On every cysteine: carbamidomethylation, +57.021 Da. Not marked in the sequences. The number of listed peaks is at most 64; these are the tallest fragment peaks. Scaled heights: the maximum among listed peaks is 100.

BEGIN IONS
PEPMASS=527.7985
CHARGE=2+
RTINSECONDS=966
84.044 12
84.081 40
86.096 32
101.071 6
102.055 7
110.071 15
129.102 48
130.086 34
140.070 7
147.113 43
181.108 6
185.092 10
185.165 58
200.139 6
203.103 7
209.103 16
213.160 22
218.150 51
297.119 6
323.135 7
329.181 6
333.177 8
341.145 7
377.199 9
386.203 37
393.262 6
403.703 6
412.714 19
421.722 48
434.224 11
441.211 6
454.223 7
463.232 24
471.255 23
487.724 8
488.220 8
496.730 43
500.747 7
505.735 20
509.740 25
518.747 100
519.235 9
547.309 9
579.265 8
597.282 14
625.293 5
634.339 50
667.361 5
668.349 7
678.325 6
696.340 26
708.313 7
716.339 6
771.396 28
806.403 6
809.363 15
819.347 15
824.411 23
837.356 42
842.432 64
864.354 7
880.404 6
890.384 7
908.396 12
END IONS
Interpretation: LVAHSLTGEK
Estimated confidence: high, 99%
Mods: none
Molecular formula: C46H79N13O15
Monoisotopic mass: 1053.5819 Da
Mass error: +0.6 ppm
Share of listed intensity explained: 52%
Bond coverage: 8 of 9
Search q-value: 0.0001
Order taken from the database: G8-E9
Peak identities: 84.044: imm(E-H2O); 84.081: imm(K-NH3); 86.096: imm(L/I); 102.055: imm(E); 110.071: imm(H); 129.102: y1-H2O; 130.086: y1-NH3; 147.113: y1; 181.108: internal AH-CO; 185.165: a2; 209.103: internal AH; 213.160: b2; 333.177: y3; 377.199: y7-H2O++; 386.203: y7++; 412.714: y8-H2O++; 421.722: y8++; 434.224: y4; 471.255: y9++; 547.309: y5; 634.339: y6; 771.396: y7; 842.432: y8

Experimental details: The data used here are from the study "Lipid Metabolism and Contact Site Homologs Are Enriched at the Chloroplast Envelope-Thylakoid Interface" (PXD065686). The sample under study is from Lathyrus oleraceus. Recorded for this sample: material: chloroplast membrane fraction; extract: sucrose gradient membrane fraction, in-gel tryptic digest. Proteins were cut into peptides with trypsin. The spectra were recorded on Orbitrap Eclipse.